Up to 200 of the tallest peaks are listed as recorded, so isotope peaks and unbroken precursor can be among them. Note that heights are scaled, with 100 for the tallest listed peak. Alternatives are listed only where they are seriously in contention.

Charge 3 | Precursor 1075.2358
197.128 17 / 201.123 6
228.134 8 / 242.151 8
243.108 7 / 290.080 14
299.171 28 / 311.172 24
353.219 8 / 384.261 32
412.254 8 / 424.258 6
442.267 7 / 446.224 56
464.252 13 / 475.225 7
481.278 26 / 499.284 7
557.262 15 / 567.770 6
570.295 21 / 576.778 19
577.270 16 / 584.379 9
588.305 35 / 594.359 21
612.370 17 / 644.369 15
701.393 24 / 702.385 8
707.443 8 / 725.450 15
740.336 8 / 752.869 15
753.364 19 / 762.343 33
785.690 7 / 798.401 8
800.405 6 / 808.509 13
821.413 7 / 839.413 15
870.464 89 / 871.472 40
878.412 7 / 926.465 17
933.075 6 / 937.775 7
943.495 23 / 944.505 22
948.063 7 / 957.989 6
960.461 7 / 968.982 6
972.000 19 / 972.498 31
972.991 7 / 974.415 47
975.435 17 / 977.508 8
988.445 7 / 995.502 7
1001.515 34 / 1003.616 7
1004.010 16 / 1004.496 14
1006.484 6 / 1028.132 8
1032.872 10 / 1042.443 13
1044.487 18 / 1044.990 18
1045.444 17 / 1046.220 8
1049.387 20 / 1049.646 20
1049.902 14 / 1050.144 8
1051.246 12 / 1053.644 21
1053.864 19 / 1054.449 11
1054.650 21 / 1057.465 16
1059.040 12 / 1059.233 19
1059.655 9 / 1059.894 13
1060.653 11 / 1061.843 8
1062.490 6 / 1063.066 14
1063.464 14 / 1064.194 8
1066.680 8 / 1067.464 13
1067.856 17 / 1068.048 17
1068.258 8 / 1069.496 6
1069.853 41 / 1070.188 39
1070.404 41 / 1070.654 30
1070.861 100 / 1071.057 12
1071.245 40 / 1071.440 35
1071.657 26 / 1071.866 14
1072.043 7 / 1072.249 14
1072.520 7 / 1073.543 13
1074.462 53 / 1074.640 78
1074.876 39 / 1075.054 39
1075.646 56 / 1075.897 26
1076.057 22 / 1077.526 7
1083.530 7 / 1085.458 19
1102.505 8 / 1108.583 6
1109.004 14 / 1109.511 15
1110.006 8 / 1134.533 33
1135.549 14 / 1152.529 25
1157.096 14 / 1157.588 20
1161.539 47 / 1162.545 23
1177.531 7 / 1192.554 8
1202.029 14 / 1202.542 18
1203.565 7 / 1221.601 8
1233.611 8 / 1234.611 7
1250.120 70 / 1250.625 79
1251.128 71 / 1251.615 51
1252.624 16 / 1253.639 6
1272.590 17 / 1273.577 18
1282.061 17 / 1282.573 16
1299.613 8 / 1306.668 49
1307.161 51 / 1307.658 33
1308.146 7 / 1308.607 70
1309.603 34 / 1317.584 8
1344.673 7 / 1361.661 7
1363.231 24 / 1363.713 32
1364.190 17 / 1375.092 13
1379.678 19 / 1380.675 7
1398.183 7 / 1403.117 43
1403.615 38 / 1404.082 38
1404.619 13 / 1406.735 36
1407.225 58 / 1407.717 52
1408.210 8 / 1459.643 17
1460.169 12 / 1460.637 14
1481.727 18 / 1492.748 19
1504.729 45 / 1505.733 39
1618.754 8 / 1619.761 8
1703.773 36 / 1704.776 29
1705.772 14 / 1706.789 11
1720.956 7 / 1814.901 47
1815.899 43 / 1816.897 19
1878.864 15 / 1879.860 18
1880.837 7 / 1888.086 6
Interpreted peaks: y5 at 644.369 | y7 +PE at 870.464 | y8 +M at 1001.515 | y9 +C[Carbamidomethyl] at 1161.539 | y10 +F at 1308.607 | y12 +PV at 1504.729 | y12++ at 752.869 | y13 +N at 1618.754 | y15 +PV at 1814.901 | y16++ +K at 972.000 | y19++ +EQI at 1157.096 | y20++ +E at 1221.601 | y21++ +G at 1250.120 | y22++ +L at 1306.668 | y24++ +SL at 1406.735 | b3 +GIA at 242.151 | b4 +G at 299.171 | b5 +L at 412.254 | b6 +S at 499.284 | b7 +L at 612.370 | b8 +L at 725.450 | b6-H2O at 481.278 | b7-H2O at 594.359 | b8-H2O at 707.443 | a5 at 384.261 | a7 at 584.379 | int. PVN at 311.172 | y12++ 13C at 753.364 | y7 13C at 871.472 | y16++ 13C at 972.498 | y16++ 13C2 at 972.991 | y19++ 13C at 1157.588 | y9 13C at 1162.545 | y21++ 13C at 1250.625 | y21++ 13C2 at 1251.128 | y22++ 13C at 1307.161 | y22++ 13C2 at 1307.658 | y10 13C at 1309.603 | y24++ 13C at 1407.225 | y24++ 13C2 at 1407.717 | y24++ 13C3 at 1408.210 | y12 13C at 1505.733 | y13 13C at 1619.761 | y15 13C at 1815.899 | y15 13C2 at 1816.897
Leading candidate: GIAGLSLLGEEQIKPVNPVFC[Carbamidomethyl]MPEEVLQR
Confidence: firm, 99%
Close rivals: -
Modified residues: carbamidomethylation on C21; Molecular formula: C143H235N37O43S2; Calculated mass: 3222.6781 Da; Share of listed intensity explained: 34%; Organism: Homo sapiens; Order taken from the database: G1-A3, E11-I13, P15-V16, P18-V19, P23-E24, E25-R29

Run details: The sample analysed here came from Homo sapiens. The sample: material: cell lysate tryptic digest; method: 1D RP UHPLC-MS/MS, 360 min gradient. Method used for fragmentation: HCD.